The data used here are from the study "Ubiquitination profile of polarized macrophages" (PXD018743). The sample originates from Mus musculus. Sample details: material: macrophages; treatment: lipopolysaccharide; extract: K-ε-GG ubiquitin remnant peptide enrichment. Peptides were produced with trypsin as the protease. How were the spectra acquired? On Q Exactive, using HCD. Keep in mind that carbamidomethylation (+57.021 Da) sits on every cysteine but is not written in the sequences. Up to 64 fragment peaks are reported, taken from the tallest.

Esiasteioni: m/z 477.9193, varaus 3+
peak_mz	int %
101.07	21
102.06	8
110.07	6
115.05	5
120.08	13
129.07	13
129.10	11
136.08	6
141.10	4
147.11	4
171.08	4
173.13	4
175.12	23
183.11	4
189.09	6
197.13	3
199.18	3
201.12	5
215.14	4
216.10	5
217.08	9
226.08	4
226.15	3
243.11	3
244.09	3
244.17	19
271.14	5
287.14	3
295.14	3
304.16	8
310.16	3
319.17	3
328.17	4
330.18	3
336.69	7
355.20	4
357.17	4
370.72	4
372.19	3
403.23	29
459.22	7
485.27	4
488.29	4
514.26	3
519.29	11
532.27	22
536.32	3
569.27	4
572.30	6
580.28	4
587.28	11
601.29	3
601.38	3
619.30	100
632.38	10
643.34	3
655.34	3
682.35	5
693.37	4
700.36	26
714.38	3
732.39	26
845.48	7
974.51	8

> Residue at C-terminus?
That is arginine (R).

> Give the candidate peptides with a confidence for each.
  GASK[GG]EILSEVER (prob. 0.99)

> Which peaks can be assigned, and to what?
101.07 is a2; 102.06 is Imm-E; 129.07 is b2; 173.13 is int LS-CO; 175.12 is y1; 183.11 is int LS-H2O; 189.09 is int SE-CO; 201.12 is int LS; 216.10 is b3; 217.08 is int SE; 287.14 is y2-NH3; 304.16 is y2; 310.16 is y5++; 330.18 is int SK[GG]; 372.19 is int K[GG]E; 403.23 is y3; 459.22 is int SK[GG]E; 485.27 is int K[GG]EI; 514.26 is y4-H2O; 532.27 is y4; 569.27 is b5-H2O; 572.30 is int SK[GG]EI; 587.28 is b5; 601.29 is y5-H2O; 619.30 is y5; 643.34 is y10-H2O++; 682.35 is b6-H2O; 700.36 is b6; 714.38 is y6-H2O; 732.39 is y6; 845.48 is y7; 974.51 is y8

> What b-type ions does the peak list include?
b2, b3, b5 and b6.

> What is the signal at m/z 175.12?
Peak at m/z 175.12, assigned y1: the last residue (R), charge 1+.

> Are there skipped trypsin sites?
No site was missed.